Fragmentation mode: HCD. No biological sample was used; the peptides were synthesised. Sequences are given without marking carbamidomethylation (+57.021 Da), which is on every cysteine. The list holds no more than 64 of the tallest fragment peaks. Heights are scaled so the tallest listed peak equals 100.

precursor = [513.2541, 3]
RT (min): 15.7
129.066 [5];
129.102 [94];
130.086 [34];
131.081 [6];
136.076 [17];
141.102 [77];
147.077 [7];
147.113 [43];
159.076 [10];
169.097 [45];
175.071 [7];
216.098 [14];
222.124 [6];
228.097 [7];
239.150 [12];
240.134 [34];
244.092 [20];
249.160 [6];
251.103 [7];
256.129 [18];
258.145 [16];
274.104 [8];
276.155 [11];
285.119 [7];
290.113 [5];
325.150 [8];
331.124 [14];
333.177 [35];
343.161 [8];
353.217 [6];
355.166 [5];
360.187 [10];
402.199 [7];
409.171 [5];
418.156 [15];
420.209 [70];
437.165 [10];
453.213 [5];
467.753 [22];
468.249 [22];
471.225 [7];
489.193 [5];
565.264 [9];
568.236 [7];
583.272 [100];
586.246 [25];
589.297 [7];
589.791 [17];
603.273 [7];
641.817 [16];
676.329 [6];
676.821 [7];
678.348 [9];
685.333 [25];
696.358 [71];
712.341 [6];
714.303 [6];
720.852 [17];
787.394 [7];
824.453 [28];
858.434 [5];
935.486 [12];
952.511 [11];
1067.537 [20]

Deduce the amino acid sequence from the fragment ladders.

Given a precursor m/z of 513.2541 and a charge of 3+, the neutral mass equals 1536.740 Da.

Here is the y series, read from the C-terminus and starting from water plus a proton (19.018):
y1 147.113: +128.095 = K
y2 276.155: +129.042 = E
y3 333.177: +57.022 = G
y4 420.209: +87.032 = S
y5 583.272: +163.063 = Y
y6 696.358: +113.086 = L/I
y7 824.453: +128.095 = K
y8 952.511: +128.058 = Q
y9 1067.537: +115.026 = D
Beyond the last y ion, up to the whole peptide (MH+): 470.21 = a stretch that the mass alone does not identify

From the N-terminus, the b series, with one proton (1.007) as its origin:
b2 169.097: +168.090 = possibly A + P
b3 256.129: +87.032 = S
b4 343.161: +87.032 = S
b6 586.246: +243.085 = possibly D + Q, or E + N, or G + W
b7 714.303: +128.057 = Q

b 343.161 plus y 1067.537 differs from the neutral mass plus two protons by 128.06 = Q

These steps get as far as <168.090>SSQDQKLYSGEK, leaving the gaps open. Read L as L or I.

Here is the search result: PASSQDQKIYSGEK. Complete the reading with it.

The gap of 168.090 is PA, calculated 168.090.
Peptide mass: 1536.742 Da (calculated).

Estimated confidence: 0.99
Peak annotations:
m/z 129.102: y1-18
m/z 130.086: y1-17
m/z 131.081: internal-AS-28
m/z 136.076: Imm-Y
m/z 141.102: a2
m/z 147.077: internal-SS-28
m/z 147.113: y1
m/z 159.076: internal-AS
m/z 169.097: b2
m/z 175.071: internal-SS
m/z 216.098: internal-SQ
m/z 244.092: internal-QD
m/z 251.103: internal-YS
m/z 256.129: b3
m/z 258.145: y2-18
m/z 274.104: internal-SGE
m/z 276.155: y2
m/z 325.150: b4-18
m/z 331.124: internal-SQD
m/z 333.177: y3
m/z 343.161: b4
m/z 402.199: y4-18
m/z 418.156: internal-SSQD
m/z 420.209: y4
m/z 437.165: internal-YSGE
m/z 453.213: b5-18
m/z 467.753: y8-18(2+)
m/z 468.249: y8-17(2+)
m/z 565.264: y5-18
m/z 568.236: b6-18
m/z 583.272: y5
m/z 586.246: b6
m/z 589.297: y10-18(2+)
m/z 589.791: y10-17(2+)
m/z 641.817: y11(2+)
m/z 676.329: y12-18(2+)
m/z 676.821: y12-17(2+)
m/z 678.348: y6-18
m/z 685.333: y12(2+)
m/z 696.358: y6
m/z 712.341: y13-17(2+)
m/z 714.303: b7
m/z 720.852: y13(2+)
m/z 824.453: y7
m/z 935.486: y8-17
m/z 952.511: y8
m/z 1067.537: y9